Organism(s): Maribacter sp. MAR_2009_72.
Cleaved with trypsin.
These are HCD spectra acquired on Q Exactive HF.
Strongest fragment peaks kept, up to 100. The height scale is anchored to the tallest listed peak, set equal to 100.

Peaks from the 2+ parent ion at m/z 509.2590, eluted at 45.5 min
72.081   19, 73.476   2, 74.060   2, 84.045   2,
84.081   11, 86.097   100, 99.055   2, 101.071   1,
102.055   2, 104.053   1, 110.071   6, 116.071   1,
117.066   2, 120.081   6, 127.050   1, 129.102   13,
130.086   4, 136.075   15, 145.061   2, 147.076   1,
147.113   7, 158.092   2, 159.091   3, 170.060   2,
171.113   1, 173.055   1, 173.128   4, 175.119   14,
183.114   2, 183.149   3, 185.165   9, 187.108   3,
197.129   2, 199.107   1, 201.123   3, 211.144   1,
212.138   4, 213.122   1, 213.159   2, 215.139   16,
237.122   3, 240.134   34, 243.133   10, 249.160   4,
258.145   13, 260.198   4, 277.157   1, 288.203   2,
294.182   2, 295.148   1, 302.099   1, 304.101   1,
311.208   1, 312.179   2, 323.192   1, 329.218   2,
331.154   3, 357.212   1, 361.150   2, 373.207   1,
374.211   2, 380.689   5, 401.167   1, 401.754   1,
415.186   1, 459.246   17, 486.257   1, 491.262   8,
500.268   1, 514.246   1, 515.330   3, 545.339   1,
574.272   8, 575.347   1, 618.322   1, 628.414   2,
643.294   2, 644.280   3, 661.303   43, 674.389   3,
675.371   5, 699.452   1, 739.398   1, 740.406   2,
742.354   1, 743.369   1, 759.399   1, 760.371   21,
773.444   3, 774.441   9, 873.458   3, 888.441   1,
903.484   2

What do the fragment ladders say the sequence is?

The precursor at m/z 509.2590, charge 2+, has a neutral mass of 1016.503 Da.

From a start of water plus a proton (19.018), the y ions read from the C-terminal end:
y1 175.119: +156.101 = R
y2 312.179: +137.060 = H
y3 459.246: +147.067 = F
y4 574.272: +115.026 = D
y5 661.303: +87.031 = S
y6 760.371: +99.068 = V
y7 873.458: +113.087 = L/I
MH+ exceeds the last y ion by 144.05, corresponding to possibly G + S

Reading from the N-terminal end, the b series starts at a proton (1.007):
b2 145.061: +144.054 = possibly G + S
b3 258.145: +113.084 = L/I
b4 357.212: +99.067 = V

From these steps alone: {144.054}LVSDFHR. Any L could be I.

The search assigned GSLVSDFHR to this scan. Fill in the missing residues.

GS weighs 144.053, for the gap of 144.054.
The whole peptide comes to 1016.504 Da, against 1016.503 measured.

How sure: high
What each peak is: 175.119 y1; 312.179 y2; 459.246 y3; 574.272 y4; 661.303 y5; 331.154 y5(2+); 760.371 y6; 380.689 y6(2+); 873.458 y7; 145.061 b2; 258.145 b3; 357.212 b4; 158.092 y1-NH3; 295.148 y2-NH3; 643.294 y5-H2O; 644.280 y5-NH3; 742.354 y6-H2O; 127.050 b2-H2O; 240.134 b3-H2O; 117.066 a2; 329.218 a4; 173.128 int. SL-CO; 183.114 int. SL-H2O; 185.165 int. LV-CO; 187.108 int. VS; 201.123 int. SL; 213.159 int. LV; 72.081 imm. V; 86.097 imm. L/I; 110.071 imm. H; 120.081 imm. F